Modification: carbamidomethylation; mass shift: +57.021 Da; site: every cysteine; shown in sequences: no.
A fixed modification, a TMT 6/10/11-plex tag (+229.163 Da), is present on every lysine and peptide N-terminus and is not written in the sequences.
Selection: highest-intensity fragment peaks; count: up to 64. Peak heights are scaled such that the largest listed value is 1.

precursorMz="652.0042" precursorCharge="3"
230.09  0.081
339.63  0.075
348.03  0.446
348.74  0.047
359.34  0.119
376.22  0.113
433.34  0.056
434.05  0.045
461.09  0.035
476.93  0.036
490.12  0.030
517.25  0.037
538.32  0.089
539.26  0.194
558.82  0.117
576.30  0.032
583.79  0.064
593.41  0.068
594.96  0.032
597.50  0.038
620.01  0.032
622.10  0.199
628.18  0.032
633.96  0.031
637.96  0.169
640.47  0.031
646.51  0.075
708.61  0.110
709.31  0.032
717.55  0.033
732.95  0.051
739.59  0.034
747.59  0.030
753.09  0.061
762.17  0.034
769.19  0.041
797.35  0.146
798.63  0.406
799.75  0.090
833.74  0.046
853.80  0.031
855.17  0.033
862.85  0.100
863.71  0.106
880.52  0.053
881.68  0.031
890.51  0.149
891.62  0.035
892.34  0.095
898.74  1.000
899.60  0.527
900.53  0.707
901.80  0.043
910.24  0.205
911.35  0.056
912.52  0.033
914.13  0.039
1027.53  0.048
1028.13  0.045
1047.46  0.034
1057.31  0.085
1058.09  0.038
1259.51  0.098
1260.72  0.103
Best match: EMCFLFSDRYK
Confidence: 99%
Competing matches: none found
Formula: C83[13C]8H138N18[15N]2O23S2; Precursor mass error: +0.7 ppm; Protein: Adenylosuccinate lyase (Adsl, P54822); Protein's organism: Mus musculus; Precursor neutral mass: 1952.991 Da; Residues the ladder does not order: C3-F4, S7-D8
Annotation: y3^2 (348.03) | b1 or y1-NH3 (359.34) | y1 (376.22) | b2 (490.12) | y2 (539.26) | b9^2 (708.61) | y9^2 (732.95) | b4 (797.35) | y10^2 (798.63) | b5-H2O (892.34) | b5 (910.24) | b5 isotope (911.35) | y6-NH3 (1027.53) | b6 (1057.31) | b8 (1259.51)

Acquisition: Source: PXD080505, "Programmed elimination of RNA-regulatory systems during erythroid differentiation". The study covers Homo sapiens and Mus musculus. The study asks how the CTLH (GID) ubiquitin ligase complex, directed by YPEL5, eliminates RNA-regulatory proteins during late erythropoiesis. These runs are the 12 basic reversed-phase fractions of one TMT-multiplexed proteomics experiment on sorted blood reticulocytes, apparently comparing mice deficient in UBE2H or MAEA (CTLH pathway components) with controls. Sample details: material: sorted blood reticulocytes; method: TMT multiplexed, SPS-MS3 with FAIMS; fraction: BPRP fraction 02. The digest was prepared with trypsin. The fragments were produced by CID. Fragment m/z values are accurate only to about 0.5.